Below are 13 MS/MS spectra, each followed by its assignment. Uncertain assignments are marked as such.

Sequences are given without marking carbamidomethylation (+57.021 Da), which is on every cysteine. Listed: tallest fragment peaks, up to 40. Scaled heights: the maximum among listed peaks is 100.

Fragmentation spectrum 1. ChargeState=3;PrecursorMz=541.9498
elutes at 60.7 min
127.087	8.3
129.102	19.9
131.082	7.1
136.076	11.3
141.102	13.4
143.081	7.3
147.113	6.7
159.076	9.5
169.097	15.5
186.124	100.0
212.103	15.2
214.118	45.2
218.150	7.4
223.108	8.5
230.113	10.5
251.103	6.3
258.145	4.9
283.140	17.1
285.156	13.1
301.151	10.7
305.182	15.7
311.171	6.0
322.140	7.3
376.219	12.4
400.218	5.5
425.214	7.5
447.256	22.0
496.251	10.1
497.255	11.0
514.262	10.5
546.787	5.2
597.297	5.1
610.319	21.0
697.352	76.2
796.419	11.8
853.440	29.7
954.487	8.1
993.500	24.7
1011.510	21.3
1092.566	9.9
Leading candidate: NVAASAVGTGVSYAASAK
Confidence: 99%
Calculated mass: 1622.8264 Da
Precursor error: +0.7 ppm
Source protein: Perilipin-4-like isoform X1 (LOC113502218, A0A7E5WFK9)
Organism: Trichoplusia ni
Interpreted peaks: {"147.11": "y(1)+", "218.15": "y(2)+", "305.18": "y(3)+", "376.22": "y(4)+", "447.26": "y(5)+", "610.32": "y(6)+", "697.35": "y(7)+", "796.42": "y(8)+", "853.44": "y(9)+", "954.49": "y(10)+", "1011.51": "y(11)+", "214.12": "b(2)+", "285.16": "b(3)+", "514.26": "b(6)+", "129.10": "y(1)-H2O+", "993.50": "y(11)-H2O+", "497.26": "y(11)-H2O++", "1092.57": "y(12)-H2O+", "546.79": "y(12)-H2O++", "425.21": "b(5)-H2O+", "496.25": "b(6)-H2O+", "186.12": "a(2)+", "131.08": "int AS-CO", "143.08": "int AA", "159.08": "int AS", "212.10": "int AAS-H2O", "223.11": "int SY-CO", "230.11": "int AAS", "251.10": "int SY", "258.15": "int SAV", "301.15": "int AASA", "322.14": "int SYA", "136.08": "imm Y"}

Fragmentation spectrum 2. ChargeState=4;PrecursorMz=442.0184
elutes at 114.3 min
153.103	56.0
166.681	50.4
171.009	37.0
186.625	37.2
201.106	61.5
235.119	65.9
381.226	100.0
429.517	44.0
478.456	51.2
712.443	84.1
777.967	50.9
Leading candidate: IPMSTVLRLFLLPHK
Confidence: 60%
Interpreted peaks: {"381.23": "y(3)+", "712.44": "y(12)++", "777.97": "y(13)++"}

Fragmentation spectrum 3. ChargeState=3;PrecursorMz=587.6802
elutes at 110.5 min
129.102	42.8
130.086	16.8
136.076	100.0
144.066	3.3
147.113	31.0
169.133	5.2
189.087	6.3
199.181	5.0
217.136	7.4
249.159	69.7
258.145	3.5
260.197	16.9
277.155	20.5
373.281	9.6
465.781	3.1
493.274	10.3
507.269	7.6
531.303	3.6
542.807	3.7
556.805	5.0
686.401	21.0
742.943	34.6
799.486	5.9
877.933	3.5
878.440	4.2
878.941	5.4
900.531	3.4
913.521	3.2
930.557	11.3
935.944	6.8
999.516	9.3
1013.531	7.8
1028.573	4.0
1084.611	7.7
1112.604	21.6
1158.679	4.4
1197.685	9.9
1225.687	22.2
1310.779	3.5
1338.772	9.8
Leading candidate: YLLGGVAWRCLVLLK
Confidence: 99%
Calculated mass: 1760.0171 Da
Precursor error: +0.9 ppm
Source protein: Lysosomal-trafficking regulator (LOC113497450, A0A7E5VWT8)
Organism: Trichoplusia ni
Interpreted peaks: {"147.11": "y(1)+", "260.20": "y(2)+", "373.28": "y(3)+", "1158.68": "y(9)+", "686.40": "y(12)++", "742.94": "y(13)++", "799.49": "y(14)++", "277.16": "b(2)+", "129.10": "y(1)-H2O+", "130.09": "y(1)-NH3+", "249.16": "a(2)+", "136.08": "imm Y"}

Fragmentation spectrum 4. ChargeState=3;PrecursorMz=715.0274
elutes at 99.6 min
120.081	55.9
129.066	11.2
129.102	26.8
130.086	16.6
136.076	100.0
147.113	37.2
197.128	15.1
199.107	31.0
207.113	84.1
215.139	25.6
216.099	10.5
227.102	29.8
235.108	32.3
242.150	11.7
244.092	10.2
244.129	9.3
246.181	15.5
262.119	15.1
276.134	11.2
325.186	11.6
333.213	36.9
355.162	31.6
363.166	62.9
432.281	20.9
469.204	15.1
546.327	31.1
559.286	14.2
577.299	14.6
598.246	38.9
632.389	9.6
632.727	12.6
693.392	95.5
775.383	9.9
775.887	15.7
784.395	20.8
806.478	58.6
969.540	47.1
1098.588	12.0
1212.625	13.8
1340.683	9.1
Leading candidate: SFQLTPEQNEYLFNVSVK
Confidence: 99%
Calculated mass: 2142.0633 Da
Precursor error: -1.4 ppm
Source protein: Conserved oligomeric Golgi complex subunit 6 (LOC113493469, A0A7E5VG51)
Organism: Trichoplusia ni
Interpreted peaks: {"147.11": "y(1)+", "246.18": "y(2)+", "333.21": "y(3)+", "432.28": "y(4)+", "546.33": "y(5)+", "693.39": "y(6)+", "806.48": "y(7)+", "969.54": "y(8)+", "1098.59": "y(9)+", "1212.63": "y(10)+", "1340.68": "y(11)+", "235.11": "b(2)+", "363.17": "b(3)+", "577.30": "b(5)+", "129.10": "y(1)-H2O+", "130.09": "y(1)-NH3+", "775.38": "y(13)-NH3++", "559.29": "b(5)-H2O+", "207.11": "a(2)+", "197.13": "int LT-H2O", "199.11": "int TP", "215.14": "int LT", "216.10": "int NE-CO", "227.10": "int PE", "242.15": "int QL", "244.09": "int NE", "262.12": "int FN", "276.13": "int FQ", "355.16": "int PEQ", "469.20": "int PEQN", "598.25": "int PEQNE", "120.08": "imm F", "136.08": "imm Y", "775.89": "y(13)-NH3++ isotope"}

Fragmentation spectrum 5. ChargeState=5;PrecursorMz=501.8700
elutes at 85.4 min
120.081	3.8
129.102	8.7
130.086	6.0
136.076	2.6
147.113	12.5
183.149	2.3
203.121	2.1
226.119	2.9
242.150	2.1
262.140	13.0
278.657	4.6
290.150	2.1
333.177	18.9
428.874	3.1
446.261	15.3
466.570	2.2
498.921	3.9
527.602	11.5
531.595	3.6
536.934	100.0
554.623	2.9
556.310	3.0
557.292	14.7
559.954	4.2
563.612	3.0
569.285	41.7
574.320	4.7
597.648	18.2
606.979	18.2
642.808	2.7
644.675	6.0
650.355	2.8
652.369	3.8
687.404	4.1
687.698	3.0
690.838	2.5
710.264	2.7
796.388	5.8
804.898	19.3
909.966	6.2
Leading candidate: VMCFYRRRDLPNPLIQLADK
Confidence: 99%
Calculated mass: 2504.3144 Da
Precursor error: -0.3 ppm
Source protein: Metastasis-associated protein MTA3 (LOC113504993, A0A7E5WRR6)
Organism: Trichoplusia ni
Interpreted peaks: {"147.11": "y(1)+", "262.14": "y(2)+", "333.18": "y(3)+", "446.26": "y(4)+", "574.32": "y(5)+", "687.40": "y(6)+", "642.81": "b(9)++", "428.87": "b(9)+++", "466.57": "b(10)+++", "498.92": "b(11)+++", "804.90": "b(12)++", "536.93": "b(12)+++", "569.29": "b(13)+++", "909.97": "b(14)++", "606.98": "b(14)+++", "644.68": "b(15)+++", "129.10": "y(1)-H2O+", "130.09": "y(1)-NH3+", "556.31": "y(5)-H2O+", "557.29": "y(5)-NH3+", "278.66": "y(5)-H2O++", "690.84": "b(10)-NH3++", "796.39": "b(12)-NH3++", "203.12": "a(2)+", "242.15": "int IQ", "120.08": "imm F", "136.08": "imm Y"}

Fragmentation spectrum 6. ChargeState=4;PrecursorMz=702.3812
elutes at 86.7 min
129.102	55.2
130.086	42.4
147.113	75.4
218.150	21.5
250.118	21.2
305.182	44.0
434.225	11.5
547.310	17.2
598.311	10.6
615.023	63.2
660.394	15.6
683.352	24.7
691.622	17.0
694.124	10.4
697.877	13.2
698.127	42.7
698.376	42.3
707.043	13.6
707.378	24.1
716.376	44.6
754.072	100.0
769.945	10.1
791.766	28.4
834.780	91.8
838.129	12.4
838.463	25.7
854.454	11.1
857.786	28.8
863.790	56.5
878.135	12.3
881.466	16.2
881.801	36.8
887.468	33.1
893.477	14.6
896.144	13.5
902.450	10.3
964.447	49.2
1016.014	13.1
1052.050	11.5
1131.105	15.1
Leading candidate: NYVNRTTDQTRRAMIINVLIESAK
Confidence: 90%
Calculated mass: 2805.4919 Da
Precursor error: +1.3 ppm
Source protein: Uncharacterized protein LOC113507617 (LOC113507617, A0A7E5X1D7)
Organism: Trichoplusia ni
Interpreted peaks: {"147.11": "y(1)+", "218.15": "y(2)+", "305.18": "y(3)+", "434.23": "y(4)+", "547.31": "y(5)+", "660.39": "y(6)+", "615.02": "y(16)+++", "964.45": "b(8)+", "683.35": "b(17)+++", "716.38": "b(18)+++", "754.07": "b(19)+++", "791.77": "b(20)+++", "834.78": "b(21)+++", "863.79": "b(22)+++", "887.47": "b(23)+++", "129.10": "y(1)-H2O+", "130.09": "y(1)-NH3+", "902.45": "b(15)-NH3++", "1016.01": "b(17)-NH3++", "250.12": "a(2)+", "697.88": "p-H2O++++", "698.13": "p-NH3++++", "698.38": "p-NH3++++ isotope"}

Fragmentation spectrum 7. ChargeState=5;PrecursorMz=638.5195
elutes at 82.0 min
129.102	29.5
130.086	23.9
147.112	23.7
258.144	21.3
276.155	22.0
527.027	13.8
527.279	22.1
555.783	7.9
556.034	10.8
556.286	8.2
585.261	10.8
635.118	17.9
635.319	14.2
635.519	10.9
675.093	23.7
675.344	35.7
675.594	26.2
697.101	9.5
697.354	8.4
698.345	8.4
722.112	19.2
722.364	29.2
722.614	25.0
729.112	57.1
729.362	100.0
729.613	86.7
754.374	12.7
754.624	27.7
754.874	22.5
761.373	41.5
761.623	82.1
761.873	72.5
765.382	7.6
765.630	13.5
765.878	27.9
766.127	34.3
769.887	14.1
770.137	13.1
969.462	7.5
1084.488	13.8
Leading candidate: (ac)-AADREIAAEDSIRVVCRFRPLNDSEEK
Confidence: 60%
Interpreted peaks: {"147.11": "y(1)+", "276.16": "y(2)+", "585.26": "b(5)+", "698.35": "b(6)+", "969.46": "b(9)+", "1084.49": "b(10)+", "129.10": "y(1)-H2O+", "130.09": "y(1)-NH3+", "258.14": "y(2)-H2O+", "761.87": "b(14)-NH3++", "635.12": "p-NH3^5", "635.32": "p-NH3^5 isotope", "635.52": "p-NH3^5 2nd isotope"}

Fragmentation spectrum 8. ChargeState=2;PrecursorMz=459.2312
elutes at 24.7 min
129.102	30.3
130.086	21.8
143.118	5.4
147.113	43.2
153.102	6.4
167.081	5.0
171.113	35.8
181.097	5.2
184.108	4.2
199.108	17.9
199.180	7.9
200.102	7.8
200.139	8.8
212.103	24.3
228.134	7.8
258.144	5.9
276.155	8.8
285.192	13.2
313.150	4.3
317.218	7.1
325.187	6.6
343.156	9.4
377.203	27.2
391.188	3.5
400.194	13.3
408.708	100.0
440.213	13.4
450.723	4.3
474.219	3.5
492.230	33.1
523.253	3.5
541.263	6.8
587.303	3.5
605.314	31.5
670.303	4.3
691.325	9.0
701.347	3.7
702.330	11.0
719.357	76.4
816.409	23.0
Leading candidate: TPNIDTEK
Confidence: 99%
Calculated mass: 916.4502 Da
Precursor error: -2.5 ppm
Source protein: Protein purity of essence (LOC113494523, A0A7E5VK81)
Organism: Trichoplusia ni
Interpreted peaks: {"147.11": "y(1)+", "276.16": "y(2)+", "377.20": "y(3)+", "492.23": "y(4)+", "605.31": "y(5)+", "719.36": "y(6)+", "816.41": "y(7)+", "408.71": "y(7)++", "199.11": "b(2)+", "313.15": "b(3)+", "541.26": "b(5)+", "129.10": "y(1)-H2O+", "130.09": "y(1)-NH3+", "258.14": "y(2)-H2O+", "474.22": "y(4)-H2O+", "587.30": "y(5)-H2O+", "701.35": "y(6)-H2O+", "702.33": "y(6)-NH3+", "400.19": "y(7)-NH3++", "181.10": "b(2)-H2O+", "523.25": "b(5)-H2O+", "171.11": "a(2)+", "450.72": "p-NH3++", "184.11": "int PN-CO", "200.14": "int NI-CO", "212.10": "int PN", "228.13": "int NI", "325.19": "int PNI", "440.21": "int PNID", "670.30": "int PNIDTE"}

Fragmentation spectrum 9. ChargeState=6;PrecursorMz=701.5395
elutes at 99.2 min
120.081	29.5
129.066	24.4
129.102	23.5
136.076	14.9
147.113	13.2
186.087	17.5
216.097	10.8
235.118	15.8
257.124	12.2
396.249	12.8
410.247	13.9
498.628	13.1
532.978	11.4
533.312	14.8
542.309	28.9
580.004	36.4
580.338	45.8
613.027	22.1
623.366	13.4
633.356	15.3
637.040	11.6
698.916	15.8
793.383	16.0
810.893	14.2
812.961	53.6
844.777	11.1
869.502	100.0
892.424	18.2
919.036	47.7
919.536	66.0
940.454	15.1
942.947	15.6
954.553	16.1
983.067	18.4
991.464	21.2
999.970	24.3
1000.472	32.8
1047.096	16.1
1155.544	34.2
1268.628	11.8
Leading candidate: LFKPHPVPPRLNPMIVAGQINTYSQHISQFCSQSLAK
Confidence: 99%
Calculated mass: 4203.1874 Da
Precursor error: +1.4 ppm
Source protein: Eukaryotic translation initiation factor 3 subunit H (LOC113501042, A0A7E5WAY5)
Organism: Trichoplusia ni
Interpreted peaks: {"147.11": "y(1)+", "633.36": "y(6)+", "793.38": "y(7)+", "940.45": "y(8)+", "1155.54": "y(10)+", "1268.63": "y(11)+", "810.89": "y(14)++", "892.42": "y(15)++", "942.95": "y(16)++", "999.97": "y(17)++", "623.37": "b(5)+", "410.25": "b(7)++", "698.92": "b(12)++", "498.63": "b(13)+++", "812.96": "b(14)++", "542.31": "b(14)+++", "869.50": "b(15)++", "580.00": "b(15)+++", "919.04": "b(16)++", "613.03": "b(16)+++", "954.55": "b(17)++", "983.07": "b(18)++", "1047.10": "b(19)++", "129.10": "y(1)-H2O+", "991.46": "y(17)-NH3++", "129.07": "int AG", "186.09": "int GQ", "216.10": "int NT", "235.12": "int PH", "257.12": "int AGQ", "120.08": "imm F", "136.08": "imm Y", "580.34": "b(15)+++ isotope", "919.54": "b(16)++ isotope", "1000.47": "y(17)++ isotope"}

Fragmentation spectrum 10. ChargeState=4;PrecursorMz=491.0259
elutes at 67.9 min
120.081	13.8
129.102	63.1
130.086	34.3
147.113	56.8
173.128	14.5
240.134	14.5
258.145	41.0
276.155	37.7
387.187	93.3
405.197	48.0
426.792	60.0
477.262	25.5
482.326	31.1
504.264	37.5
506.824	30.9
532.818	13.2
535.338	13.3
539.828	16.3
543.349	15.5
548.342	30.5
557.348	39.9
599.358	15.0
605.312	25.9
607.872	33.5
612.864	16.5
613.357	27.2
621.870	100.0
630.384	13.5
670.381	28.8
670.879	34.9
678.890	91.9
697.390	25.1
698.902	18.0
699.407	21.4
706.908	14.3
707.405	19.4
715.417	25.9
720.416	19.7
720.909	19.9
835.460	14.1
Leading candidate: QVRVFRLITENTVEEK
Confidence: 99%
Calculated mass: 1960.0742 Da
Precursor error: +0.2 ppm
Source protein: Chromatin-remodeling complex ATPase chain Iswi isoform X1 (LOC113508326, A0A7E5X3T9)
Organism: Trichoplusia ni
Interpreted peaks: {"147.11": "y(1)+", "276.16": "y(2)+", "405.20": "y(3)+", "504.26": "y(4)+", "605.31": "y(5)+", "506.82": "b(8)++", "557.35": "b(9)++", "621.87": "b(10)++", "678.89": "b(11)++", "129.10": "y(1)-H2O+", "130.09": "y(1)-NH3+", "258.15": "y(2)-H2O+", "387.19": "y(3)-H2O+", "548.34": "b(9)-H2O++", "612.86": "b(10)-H2O++", "670.38": "b(11)-NH3++", "120.08": "imm F", "670.88": "b(11)-NH3++ isotope"}

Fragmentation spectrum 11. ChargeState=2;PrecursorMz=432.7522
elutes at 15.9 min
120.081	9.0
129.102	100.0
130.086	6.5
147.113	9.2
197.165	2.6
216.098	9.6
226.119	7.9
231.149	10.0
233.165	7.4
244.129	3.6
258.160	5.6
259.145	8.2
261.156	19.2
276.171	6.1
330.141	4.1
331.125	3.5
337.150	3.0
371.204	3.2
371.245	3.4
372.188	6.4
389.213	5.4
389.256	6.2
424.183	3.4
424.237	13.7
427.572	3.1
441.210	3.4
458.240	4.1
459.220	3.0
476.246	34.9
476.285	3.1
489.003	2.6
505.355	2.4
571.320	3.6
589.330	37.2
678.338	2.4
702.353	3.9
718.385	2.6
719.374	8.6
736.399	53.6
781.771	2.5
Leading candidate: KFISQNK
Confidence: 99%
Calculated mass: 863.4865 Da
Precursor error: +3.9 ppm
Source protein: non-specific serine/threonine protein kinase (LOC113498184, A0A7E5VZY4)
Organism: Trichoplusia ni
Interpreted peaks: {"147.11": "y(1)+", "261.16": "y(2)+", "389.21": "y(3)+", "476.25": "y(4)+", "589.33": "y(5)+", "736.40": "y(6)+", "276.17": "b(2)+", "389.26": "b(3)+", "476.29": "b(4)+", "718.39": "b(6)+", "129.10": "y(1)-H2O+", "130.09": "y(1)-NH3+", "244.13": "y(2)-NH3+", "371.20": "y(3)-H2O+", "372.19": "y(3)-NH3+", "458.24": "y(4)-H2O+", "459.22": "y(4)-NH3+", "571.32": "y(5)-H2O+", "719.37": "y(6)-NH3+", "258.16": "b(2)-H2O+", "259.15": "b(2)-NH3+", "371.25": "b(3)-H2O+", "424.24": "p-NH3++", "216.10": "int SQ", "330.14": "int SQN", "120.08": "imm F"}

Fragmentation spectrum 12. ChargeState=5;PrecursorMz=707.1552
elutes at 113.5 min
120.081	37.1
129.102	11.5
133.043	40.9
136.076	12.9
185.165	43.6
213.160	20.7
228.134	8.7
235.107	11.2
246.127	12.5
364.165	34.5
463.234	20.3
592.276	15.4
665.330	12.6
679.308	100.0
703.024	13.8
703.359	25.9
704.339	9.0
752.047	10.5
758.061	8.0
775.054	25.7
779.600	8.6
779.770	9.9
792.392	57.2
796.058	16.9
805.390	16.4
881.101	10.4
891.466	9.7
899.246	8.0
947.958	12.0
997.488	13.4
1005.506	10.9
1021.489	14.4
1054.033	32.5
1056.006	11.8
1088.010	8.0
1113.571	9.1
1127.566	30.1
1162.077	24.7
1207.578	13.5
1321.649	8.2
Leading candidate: VLAMSREQNYLHRMTYLFCINVLSEVCGK
Confidence: 90%
Calculated mass: 3530.7295 Da
Precursor error: +2.9 ppm
Source protein: Protein phosphatase PP2A regulatory subunit A (LOC113494680, A0A7E5VKT5)
Organism: Trichoplusia ni
Interpreted peaks: {"364.17": "y(3)+", "463.23": "y(4)+", "592.28": "y(5)+", "679.31": "y(6)+", "792.39": "y(7)+", "891.47": "y(8)+", "1005.51": "y(9)+", "213.16": "b(2)+", "997.49": "b(16)++", "665.33": "b(16)+++", "1054.03": "b(17)++", "703.02": "b(17)+++", "1127.57": "b(18)++", "752.05": "b(18)+++", "1207.58": "b(19)++", "805.39": "b(19)+++", "881.10": "b(21)+++", "129.10": "y(1)-H2O+", "704.34": "y(12)-H2O++", "1162.08": "y(19)-NH3++", "185.17": "a(2)+", "228.13": "int IN", "120.08": "imm F", "133.04": "imm C(cam)", "136.08": "imm Y", "703.36": "b(17)+++ isotope"}

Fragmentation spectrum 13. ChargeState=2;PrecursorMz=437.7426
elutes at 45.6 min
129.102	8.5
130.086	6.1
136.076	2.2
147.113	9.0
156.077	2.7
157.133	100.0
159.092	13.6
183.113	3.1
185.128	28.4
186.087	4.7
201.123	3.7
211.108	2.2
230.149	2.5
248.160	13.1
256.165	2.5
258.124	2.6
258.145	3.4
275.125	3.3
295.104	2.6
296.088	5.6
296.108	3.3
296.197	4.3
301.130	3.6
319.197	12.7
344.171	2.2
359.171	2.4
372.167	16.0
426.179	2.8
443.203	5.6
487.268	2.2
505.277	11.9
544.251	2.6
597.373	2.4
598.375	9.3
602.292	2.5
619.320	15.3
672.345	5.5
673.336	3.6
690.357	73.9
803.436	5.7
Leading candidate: ALANWATK
Confidence: 99%
Calculated mass: 873.4709 Da
Precursor error: -0.2 ppm
Source protein: Importin subunit beta-1 (LOC113493477, A0A7E5VG59)
Organism: Trichoplusia ni
Interpreted peaks: {"147.11": "y(1)+", "248.16": "y(2)+", "319.20": "y(3)+", "505.28": "y(4)+", "619.32": "y(5)+", "690.36": "y(6)+", "803.44": "y(7)+", "185.13": "b(2)+", "256.17": "b(3)+", "129.10": "y(1)-H2O+", "130.09": "y(1)-NH3+", "230.15": "y(2)-H2O+", "487.27": "y(4)-H2O+", "602.29": "y(5)-NH3+", "672.35": "y(6)-H2O+", "673.34": "y(6)-NH3+", "157.13": "a(2)+", "186.09": "int AN", "258.12": "int WA", "301.13": "int NW", "359.17": "int WAT", "372.17": "int ANW", "443.20": "int ANWA", "159.09": "imm W"}

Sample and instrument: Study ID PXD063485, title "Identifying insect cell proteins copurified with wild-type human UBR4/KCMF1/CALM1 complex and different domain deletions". Species sampled: Trichoplusia ni. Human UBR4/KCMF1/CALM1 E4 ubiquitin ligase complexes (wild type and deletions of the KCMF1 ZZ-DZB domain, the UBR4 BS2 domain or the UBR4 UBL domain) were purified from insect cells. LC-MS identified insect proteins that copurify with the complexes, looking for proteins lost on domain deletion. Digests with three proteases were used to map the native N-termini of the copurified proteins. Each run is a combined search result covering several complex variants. Recorded for this sample: strain: High Five cells; material: purified recombinant human UBR4/KCMF1/CALM1 complex with copurified insect proteins; extract: HisTrap affinity and size-exclusion purification. Digested with trypsin. Acquired on Orbitrap Exploris 480 with HCD.